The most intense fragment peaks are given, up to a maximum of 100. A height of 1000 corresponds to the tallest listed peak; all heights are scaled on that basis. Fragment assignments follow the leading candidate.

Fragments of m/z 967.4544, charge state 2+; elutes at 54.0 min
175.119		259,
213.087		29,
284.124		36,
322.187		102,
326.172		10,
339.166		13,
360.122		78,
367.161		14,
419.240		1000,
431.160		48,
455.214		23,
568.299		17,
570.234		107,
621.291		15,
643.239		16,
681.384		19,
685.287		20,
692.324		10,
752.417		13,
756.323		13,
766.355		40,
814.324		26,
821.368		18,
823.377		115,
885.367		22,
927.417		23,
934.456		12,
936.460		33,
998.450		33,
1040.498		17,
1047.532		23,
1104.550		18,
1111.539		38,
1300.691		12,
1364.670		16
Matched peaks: y3 at 419.240, y1 at 175.119, y7 at 823.377, y4 at 570.234, y2 at 322.187, internal-PDM[Oxidation] at 360.122, b4 at 431.160, y6 at 766.355, b10 at 1111.539, b3 at 284.124, y8 at 936.460, b9 at 998.450, internal-PD at 213.087, internal-PDLE at 455.214, b10-CH4SO at 1047.532, b8 at 885.367, internal-PDM[Oxidation]PDL at 685.287, internal-PDLELL at 681.384, b11-CH4SO at 1104.550, b8-CH4SO at 821.368, internal-PDLEL at 568.299, b13 at 1364.670, b6 at 643.239, b4-CH4SO at 367.161, b7 at 756.323, b9-CH4SO at 934.456, internal-PDL at 326.172, b7-CH4SO at 692.324
Peptide: APDM[Oxidation]PDLELLGPVC[Trioxidation]PFR - high, 90%
Modifications: oxidation on M4 and trioxidation on C14
Monoisotopic mass: 1932.8961 Da
Precursor error: -1.0 ppm
Explained intensity: 95%
Organism: Canis lupus
Residues whose order the peaks leave open: A1-D3, P5-D6, P12-V13

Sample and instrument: The origin of the sample is Canis lupus familiaris. Sample conditions: strain: adipose-derived mesenchymal stem cells; material: secretome (conditioned culture medium); health: healthy donor; medium: serum-free DMEM low glucose, 48 h; extract: TCA/deoxycholate protein precipitation, trypsin digest. Protease: trypsin. Data acquired on Q Exactive Plus.